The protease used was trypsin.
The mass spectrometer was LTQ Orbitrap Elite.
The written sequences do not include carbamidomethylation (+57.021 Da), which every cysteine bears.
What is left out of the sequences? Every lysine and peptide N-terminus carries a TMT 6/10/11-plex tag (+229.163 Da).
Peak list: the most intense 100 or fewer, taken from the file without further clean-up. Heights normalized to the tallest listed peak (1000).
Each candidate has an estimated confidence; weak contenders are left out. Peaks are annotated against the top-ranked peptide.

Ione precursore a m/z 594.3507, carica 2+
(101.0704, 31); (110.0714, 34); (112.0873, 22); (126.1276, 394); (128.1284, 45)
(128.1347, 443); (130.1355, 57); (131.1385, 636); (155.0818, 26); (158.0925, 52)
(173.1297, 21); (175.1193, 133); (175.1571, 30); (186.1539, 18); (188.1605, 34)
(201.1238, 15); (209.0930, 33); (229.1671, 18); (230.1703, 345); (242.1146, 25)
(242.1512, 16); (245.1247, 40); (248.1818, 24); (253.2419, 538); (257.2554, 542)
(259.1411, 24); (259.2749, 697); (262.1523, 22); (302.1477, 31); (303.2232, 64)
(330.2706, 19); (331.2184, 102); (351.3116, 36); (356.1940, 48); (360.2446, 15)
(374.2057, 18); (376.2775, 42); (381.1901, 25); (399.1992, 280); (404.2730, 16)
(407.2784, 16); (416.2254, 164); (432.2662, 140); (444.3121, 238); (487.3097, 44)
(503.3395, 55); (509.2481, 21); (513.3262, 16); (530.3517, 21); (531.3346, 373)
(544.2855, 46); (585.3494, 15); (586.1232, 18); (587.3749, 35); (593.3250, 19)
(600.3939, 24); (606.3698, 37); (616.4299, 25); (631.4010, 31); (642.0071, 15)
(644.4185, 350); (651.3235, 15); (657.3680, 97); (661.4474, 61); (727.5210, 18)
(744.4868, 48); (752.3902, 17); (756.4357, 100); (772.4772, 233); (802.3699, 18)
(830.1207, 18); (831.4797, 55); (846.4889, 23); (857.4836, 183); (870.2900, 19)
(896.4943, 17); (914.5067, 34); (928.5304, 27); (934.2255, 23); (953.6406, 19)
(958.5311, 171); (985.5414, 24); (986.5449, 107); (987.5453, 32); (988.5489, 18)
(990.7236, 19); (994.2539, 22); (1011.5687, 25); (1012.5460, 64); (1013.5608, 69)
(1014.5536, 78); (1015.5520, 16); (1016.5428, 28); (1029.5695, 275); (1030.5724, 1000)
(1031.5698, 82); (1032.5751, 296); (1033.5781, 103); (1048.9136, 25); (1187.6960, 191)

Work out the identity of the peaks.
101.0704 imm(Q); 112.0873 imm(R-NH3); 126.1276 reporter; 128.1284 reporter; 128.1347 reporter; 130.1355 reporter; 131.1385 reporter; 158.0925 y(1)-NH3; 175.1193 y(1); 230.1703 whole tag; 242.1146 int. PGS; 245.1247 y(2)-NH3; 262.1523 y(2); 302.1477 y(3)-NH3; 303.2232 a(1); 331.2184 b(1); 399.1992 y(4)-NH3; 404.2730 a(2); 416.2254 y(4); 432.2662 b(2); 503.3395 a(3); 513.3262 b(3)-H2O; 531.3346 b(3); 544.2855 y(5); 585.3494 p-H2O++; 644.4185 b(4); 657.3680 y(6); 744.4868 a(5); 756.4357 y(7); 772.4772 b(5); 857.4836 y(8); 1187.6960 p

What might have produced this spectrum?
TTVLQPGSR
Estimated confidence: confident, 99%

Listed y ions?
y1, y2, y4, y5, y6, y7 and y8.